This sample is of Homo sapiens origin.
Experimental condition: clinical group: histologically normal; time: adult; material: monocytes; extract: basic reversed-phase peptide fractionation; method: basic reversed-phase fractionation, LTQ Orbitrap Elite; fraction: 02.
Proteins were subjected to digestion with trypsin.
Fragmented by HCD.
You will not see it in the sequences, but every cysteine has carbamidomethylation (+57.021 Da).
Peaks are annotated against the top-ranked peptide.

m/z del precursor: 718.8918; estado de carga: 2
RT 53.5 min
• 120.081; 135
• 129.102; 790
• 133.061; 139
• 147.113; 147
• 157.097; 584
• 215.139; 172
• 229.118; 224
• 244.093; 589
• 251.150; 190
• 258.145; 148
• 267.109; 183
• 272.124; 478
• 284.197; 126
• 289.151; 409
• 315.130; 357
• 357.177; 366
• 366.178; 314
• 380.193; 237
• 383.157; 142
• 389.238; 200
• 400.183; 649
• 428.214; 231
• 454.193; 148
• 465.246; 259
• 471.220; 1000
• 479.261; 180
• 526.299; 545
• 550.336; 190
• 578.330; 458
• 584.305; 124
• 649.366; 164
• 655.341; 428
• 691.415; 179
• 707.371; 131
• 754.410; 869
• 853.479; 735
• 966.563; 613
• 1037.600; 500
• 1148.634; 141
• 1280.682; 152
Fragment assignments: b4 (471.220), y6 (754.410), a1 (129.102), y7 (853.479), b3 (400.183), y8 (966.563), int(DQ) (244.093), b1 (157.097), y4 (526.299), y9 (1037.600), b2 (272.124), y5 (655.341), int(DQA) (315.130), int(VEH) (366.178), int(VVEH) (465.246), int(EHI) (380.193), int(DQAL) (428.214), int(VE) (229.118), y3 (389.238), int(HI) (251.150), int(EH) (267.109), int(VEHI) (479.261), y11 (1280.682), y2-H2O (258.145), b4-NH3 (454.193), y1 (147.113), b3-NH3 (383.157), y10-NH3 (1148.634), int(ALV) (284.197), b5 (584.305)
Suggested sequence: [+43.0058]-LDQALVVEHIEK (99%)
Elemental formula: C63H105N17O21
Calculated monoisotopic mass: 1435.7671 Da
Backbone bonds with an ion: 10 of 11
Source protein: RAS guanyl-releasing protein 2 (RASGRP2, Q7LDG7)
Observed mass: 1435.769 Da
Residues whose order the peaks leave open: I10-E11